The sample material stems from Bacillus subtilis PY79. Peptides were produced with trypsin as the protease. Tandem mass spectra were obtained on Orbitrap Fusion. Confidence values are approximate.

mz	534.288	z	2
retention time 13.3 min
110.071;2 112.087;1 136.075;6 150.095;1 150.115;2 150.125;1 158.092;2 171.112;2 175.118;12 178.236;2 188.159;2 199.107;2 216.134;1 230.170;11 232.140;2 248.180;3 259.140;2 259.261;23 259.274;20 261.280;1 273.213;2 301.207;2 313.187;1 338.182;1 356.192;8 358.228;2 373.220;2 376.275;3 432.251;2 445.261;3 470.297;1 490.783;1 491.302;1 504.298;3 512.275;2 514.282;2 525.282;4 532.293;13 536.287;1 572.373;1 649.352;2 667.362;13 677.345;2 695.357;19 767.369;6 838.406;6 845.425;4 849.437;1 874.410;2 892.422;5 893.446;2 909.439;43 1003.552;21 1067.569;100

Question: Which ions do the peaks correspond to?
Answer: 175.118 y1 +R, 373.220 y3 +PT, 536.287 y4 +Y, 767.369 y7 +GSS, 301.207 b1 +[TMT6plex]-A, 358.228 b2 +G, 445.261 b3 +S, 532.293 b4 +S, 695.357 b5 +Y, 158.092 y1-NH3, 259.140 y2-NH3, 356.192 y3-NH3, 514.282 b4-H2O, 677.345 b5-H2O, 273.213 a1, 504.298 a4, 667.362 a5, 525.282 prec-H2O²⁺, 1067.569 prec, 112.087 imm. R-NH3, 136.075 imm. Y, 230.170 cleaved tag

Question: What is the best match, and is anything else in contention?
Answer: [TMT6plex]-AGSSYPTR (almost certain, 99%)

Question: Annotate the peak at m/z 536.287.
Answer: Assignment for m/z 536.287: y4, i.e. the last 4 residues (YPTR), charge 1+.

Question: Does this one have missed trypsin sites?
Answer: Zero missed sites.

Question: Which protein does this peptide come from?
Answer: Penicillin-binding protein 1F (pbpF, P38050), residues 581 to 588.